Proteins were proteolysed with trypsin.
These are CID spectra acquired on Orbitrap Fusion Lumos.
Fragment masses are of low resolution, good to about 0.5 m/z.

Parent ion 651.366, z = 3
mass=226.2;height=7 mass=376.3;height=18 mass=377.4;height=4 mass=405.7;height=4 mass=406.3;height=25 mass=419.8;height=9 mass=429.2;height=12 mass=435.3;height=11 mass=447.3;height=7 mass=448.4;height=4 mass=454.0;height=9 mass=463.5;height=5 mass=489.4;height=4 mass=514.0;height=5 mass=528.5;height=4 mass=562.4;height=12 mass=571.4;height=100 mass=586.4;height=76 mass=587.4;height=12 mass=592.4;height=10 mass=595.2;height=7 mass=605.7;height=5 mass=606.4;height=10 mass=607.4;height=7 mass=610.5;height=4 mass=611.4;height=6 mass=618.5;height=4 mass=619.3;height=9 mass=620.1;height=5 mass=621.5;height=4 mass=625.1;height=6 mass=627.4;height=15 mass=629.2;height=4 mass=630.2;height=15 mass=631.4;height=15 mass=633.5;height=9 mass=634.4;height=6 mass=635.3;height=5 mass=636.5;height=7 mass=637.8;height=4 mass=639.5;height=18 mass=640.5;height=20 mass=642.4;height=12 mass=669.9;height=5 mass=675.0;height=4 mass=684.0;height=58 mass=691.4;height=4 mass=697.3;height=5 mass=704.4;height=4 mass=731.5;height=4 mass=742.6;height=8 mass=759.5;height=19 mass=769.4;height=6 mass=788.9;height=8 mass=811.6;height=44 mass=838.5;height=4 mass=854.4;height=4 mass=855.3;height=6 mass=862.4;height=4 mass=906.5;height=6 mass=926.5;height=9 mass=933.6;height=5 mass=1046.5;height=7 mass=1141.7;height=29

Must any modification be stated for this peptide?
Yes, the peptide bears a TMT 6/10/11-plex tag on the N-terminus and a TMT 6/10/11-plex tag on K14.

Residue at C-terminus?
Lysine, written K.

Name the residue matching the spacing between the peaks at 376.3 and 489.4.
Gap: 113.1 | Match: leucine or isoleucine (L/I) | Residue mass: 113.1

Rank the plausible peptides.
1) [+229.1629]-EVHSGVSTDPQPLK[+229.1629], firm

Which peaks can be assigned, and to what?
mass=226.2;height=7 [unknown] mass=376.3;height=18 [y1] mass=377.4;height=4 [y1+i] mass=405.7;height=4 [unknown] mass=406.3;height=25 [y5²⁺] mass=419.8;height=9 [b6²⁺] mass=429.2;height=12 [unknown] mass=435.3;height=11 [unknown] mass=447.3;height=7 [unknown] mass=448.4;height=4 [unknown] mass=454.0;height=9 [unknown] mass=463.5;height=5 [b7²⁺] mass=489.4;height=4 [y2] mass=514.0;height=5 [b8²⁺] mass=528.5;height=4 [unknown] mass=562.4;height=12 [b9-H2O²⁺] mass=571.4;height=100 [b9²⁺] mass=586.4;height=76 [y3] mass=587.4;height=12 [y3+i] mass=592.4;height=10 [unknown] mass=595.2;height=7 [unknown] mass=605.7;height=5 [unknown] mass=606.4;height=10 [unknown] mass=607.4;height=7 [unknown] mass=610.5;height=4 [unknown] mass=611.4;height=6 [unknown] mass=618.5;height=4 [unknown] mass=619.3;height=9 [unknown] mass=620.1;height=5 [b10²⁺] mass=621.5;height=4 [unknown] mass=625.1;height=6 [unknown] mass=627.4;height=15 [unknown] mass=629.2;height=4 [unknown] mass=630.2;height=15 [unknown] mass=631.4;height=15 [unknown] mass=633.5;height=9 [unknown] mass=634.4;height=6 [unknown] mass=635.3;height=5 [unknown] mass=636.5;height=7 [unknown] mass=637.8;height=4 [unknown] mass=639.5;height=18 [unknown] mass=640.5;height=20 [unknown] mass=642.4;height=12 [unknown] mass=669.9;height=5 [unknown] mass=675.0;height=4 [unknown] mass=684.0;height=58 [b11²⁺] mass=691.4;height=4 [unknown] mass=697.3;height=5 [unknown] mass=704.4;height=4 [unknown] mass=731.5;height=4 [unknown] mass=742.6;height=8 [unknown] mass=759.5;height=19 [unknown] mass=769.4;height=6 [unknown] mass=788.9;height=8 [unknown] mass=811.6;height=44 [y5] mass=838.5;height=4 [b6] mass=854.4;height=4 [unknown] mass=855.3;height=6 [unknown] mass=862.4;height=4 [unknown] mass=906.5;height=6 [unknown] mass=926.5;height=9 [y6] mass=933.6;height=5 [unknown] mass=1046.5;height=7 [unknown] mass=1141.7;height=29 [b9]